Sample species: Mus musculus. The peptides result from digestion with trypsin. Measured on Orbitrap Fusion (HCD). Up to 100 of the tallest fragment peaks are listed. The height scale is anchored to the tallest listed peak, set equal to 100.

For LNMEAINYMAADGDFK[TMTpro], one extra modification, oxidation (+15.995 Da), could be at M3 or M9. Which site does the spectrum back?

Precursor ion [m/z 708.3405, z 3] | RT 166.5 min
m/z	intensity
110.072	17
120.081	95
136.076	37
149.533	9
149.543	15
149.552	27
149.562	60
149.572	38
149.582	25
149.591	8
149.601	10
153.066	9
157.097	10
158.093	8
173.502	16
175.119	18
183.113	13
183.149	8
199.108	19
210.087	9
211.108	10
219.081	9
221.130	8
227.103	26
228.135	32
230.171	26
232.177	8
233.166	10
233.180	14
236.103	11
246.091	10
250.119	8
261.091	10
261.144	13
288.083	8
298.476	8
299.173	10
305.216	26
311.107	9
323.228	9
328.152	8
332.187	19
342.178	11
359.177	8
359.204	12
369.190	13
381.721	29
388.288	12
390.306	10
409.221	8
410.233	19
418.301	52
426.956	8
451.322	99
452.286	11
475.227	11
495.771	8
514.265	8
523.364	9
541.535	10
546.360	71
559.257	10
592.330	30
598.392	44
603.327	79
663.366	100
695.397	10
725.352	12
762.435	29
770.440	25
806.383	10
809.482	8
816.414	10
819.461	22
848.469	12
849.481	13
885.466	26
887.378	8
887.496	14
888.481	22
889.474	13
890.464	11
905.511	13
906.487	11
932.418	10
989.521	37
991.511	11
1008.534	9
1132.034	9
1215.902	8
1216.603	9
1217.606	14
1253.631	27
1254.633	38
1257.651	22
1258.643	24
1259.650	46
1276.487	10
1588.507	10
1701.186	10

M9, not M3, is consistent with b3 at 359.177 and b5 at 559.257. The site of modification is M9; the peptide is LNMEAINYM[Oxidation]AADGDFK[TMTpro].

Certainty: confident, 99%
Marked peaks: F immonium = 120.081; Y immonium = 136.076; b2-NH3 = 211.108; b2 = 228.135; internal DGD = 288.083; internal AIN = 299.173; whole tag = 305.216; b3 = 359.177; y1 = 451.322; b5 = 559.257; y2 = 598.392; y4 = 770.440; y5 = 885.466; b8-NH3 = 932.418